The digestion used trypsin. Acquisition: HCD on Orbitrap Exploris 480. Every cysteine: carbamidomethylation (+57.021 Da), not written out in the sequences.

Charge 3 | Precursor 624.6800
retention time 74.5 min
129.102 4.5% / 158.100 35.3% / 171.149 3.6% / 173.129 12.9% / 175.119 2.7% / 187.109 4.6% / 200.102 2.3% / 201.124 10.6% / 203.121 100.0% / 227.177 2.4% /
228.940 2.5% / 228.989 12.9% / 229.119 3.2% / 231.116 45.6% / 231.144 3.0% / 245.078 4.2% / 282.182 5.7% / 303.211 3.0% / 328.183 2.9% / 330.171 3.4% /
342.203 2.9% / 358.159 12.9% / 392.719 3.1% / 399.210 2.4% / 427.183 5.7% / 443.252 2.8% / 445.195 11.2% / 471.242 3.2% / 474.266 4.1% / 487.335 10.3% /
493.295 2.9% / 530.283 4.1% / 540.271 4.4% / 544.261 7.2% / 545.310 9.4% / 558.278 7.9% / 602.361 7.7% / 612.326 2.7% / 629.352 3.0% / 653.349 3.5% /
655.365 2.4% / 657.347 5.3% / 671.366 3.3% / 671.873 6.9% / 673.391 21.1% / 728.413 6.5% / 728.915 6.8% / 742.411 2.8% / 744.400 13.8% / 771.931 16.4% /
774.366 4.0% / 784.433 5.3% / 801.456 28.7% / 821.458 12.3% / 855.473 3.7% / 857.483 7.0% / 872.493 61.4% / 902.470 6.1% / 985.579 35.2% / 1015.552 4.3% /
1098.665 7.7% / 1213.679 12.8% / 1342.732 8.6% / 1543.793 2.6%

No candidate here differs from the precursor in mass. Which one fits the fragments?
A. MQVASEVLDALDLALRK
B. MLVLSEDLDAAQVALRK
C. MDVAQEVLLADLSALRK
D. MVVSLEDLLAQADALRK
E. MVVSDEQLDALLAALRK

The answer is D. Ion types: b and y; matched: 2 for A, 2 for B, 2 for C, 17 for D and 6 for E.

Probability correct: 0.99
Fragment assignments:
  129.102 y1-H2O
  173.129 internal SL-CO
  187.109 internal VS
  200.102 internal AQ
  201.124 internal SL
  203.121 a2
  227.177 internal LL
  229.119 internal DL
  231.116 b2
  245.078 internal ED
  303.211 y2
  342.203 internal DLL
  358.159 internal LED
  392.719 y7-NH3++
  399.210 b4-H2O
  445.195 internal SLED
  471.242 internal LEDL
  487.335 y4
  493.295 y9++
  602.361 y5
  671.873 y12++
  673.391 y6
  728.413 y13++
  728.915 y13++ M+1
  771.931 y14++
  774.366 b7
  784.433 y7-NH3
  801.456 y7
  821.458 y15++
  855.473 y8-NH3
  872.493 y8
  985.579 y9
  1098.665 y10
  1213.679 y11
  1342.732 y12